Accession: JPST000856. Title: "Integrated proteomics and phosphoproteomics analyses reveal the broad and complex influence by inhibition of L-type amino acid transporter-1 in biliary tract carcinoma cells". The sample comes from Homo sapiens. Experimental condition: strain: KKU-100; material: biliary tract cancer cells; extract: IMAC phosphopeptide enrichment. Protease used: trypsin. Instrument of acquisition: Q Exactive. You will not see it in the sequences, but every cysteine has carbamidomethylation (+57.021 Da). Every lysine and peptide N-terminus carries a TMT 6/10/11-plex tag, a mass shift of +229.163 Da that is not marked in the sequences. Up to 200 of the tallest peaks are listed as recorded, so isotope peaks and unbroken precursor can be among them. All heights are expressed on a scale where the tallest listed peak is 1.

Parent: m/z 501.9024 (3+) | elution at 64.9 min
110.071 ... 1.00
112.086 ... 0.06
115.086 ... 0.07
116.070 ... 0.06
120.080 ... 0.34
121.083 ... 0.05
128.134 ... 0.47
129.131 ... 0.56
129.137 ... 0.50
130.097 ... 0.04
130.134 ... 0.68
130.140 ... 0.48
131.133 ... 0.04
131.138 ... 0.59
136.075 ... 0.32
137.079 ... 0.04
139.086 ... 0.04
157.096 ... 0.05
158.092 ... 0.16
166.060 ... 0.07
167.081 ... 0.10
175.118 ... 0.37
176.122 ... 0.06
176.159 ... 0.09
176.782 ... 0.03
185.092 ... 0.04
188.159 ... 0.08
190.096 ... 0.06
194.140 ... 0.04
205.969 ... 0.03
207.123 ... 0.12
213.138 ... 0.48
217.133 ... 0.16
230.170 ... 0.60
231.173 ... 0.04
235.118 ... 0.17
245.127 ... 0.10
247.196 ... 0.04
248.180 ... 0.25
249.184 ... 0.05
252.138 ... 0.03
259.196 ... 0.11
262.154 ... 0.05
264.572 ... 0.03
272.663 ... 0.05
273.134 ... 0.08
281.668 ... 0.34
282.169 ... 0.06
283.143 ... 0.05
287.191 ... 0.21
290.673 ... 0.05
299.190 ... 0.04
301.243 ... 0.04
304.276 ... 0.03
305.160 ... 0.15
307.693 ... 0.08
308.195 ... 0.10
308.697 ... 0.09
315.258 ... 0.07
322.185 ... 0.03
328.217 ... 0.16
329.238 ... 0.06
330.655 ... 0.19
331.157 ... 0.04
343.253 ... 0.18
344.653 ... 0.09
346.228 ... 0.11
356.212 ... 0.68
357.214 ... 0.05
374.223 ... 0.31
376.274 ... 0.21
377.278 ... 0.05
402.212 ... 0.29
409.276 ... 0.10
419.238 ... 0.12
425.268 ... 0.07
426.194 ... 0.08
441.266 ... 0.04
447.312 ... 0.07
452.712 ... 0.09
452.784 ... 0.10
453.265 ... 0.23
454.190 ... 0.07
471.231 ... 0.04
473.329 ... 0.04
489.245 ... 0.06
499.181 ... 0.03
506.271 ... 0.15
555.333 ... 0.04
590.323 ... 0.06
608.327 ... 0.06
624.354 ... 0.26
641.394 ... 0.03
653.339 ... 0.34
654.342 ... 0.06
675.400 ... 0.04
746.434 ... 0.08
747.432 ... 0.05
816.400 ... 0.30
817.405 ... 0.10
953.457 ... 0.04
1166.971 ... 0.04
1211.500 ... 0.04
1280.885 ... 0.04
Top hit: GS[+79.9663]PHYFSPFR
Confidence: 99%
PTMs: phosphorylation on S2; Theoretical neutral mass: 1502.6911 Da; Precursor mass error: -3.8 ppm; Share of listed intensity explained: 66%; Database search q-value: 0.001; Precursor neutral mass: 1502.685 Da
Identified fragments: 175.118 y1, 322.185 y2, 419.238 y3, 506.271 y4, 653.339 y5, 816.400 y6, 953.457 y7, 287.191 b1, 454.190 b2, 344.653 b4²⁺, 158.092 y1-NH3, 305.160 y2-NH3, 402.212 y3-NH3, 489.245 y4-NH3, 245.127 y4-NH3²⁺, 356.212 b2-H3PO4, 453.265 b3-H3PO4, 590.323 b4-H3PO4, 259.196 a1, 426.194 a2, 157.096 int SP-CO, 167.081 int SP-H2O, 185.092 int SP, 207.123 int PH-CO, 235.118 int PH, 110.071 immonium H, 112.086 immonium R-NH3, 120.080 immonium F, 136.075 immonium Y, 230.170 whole tag, 128.134 tag reporter, 129.131 tag reporter, 129.137 tag reporter, 130.134 tag reporter, 130.140 tag reporter, 131.133 tag reporter, 131.138 tag reporter, 121.083 immonium F isotope, 137.079 immonium Y isotope, 176.122 y1 isotope, 231.173 whole tag isotope, 357.214 b2-H3PO4 isotope, 654.342 y5 isotope, 817.405 y6 isotope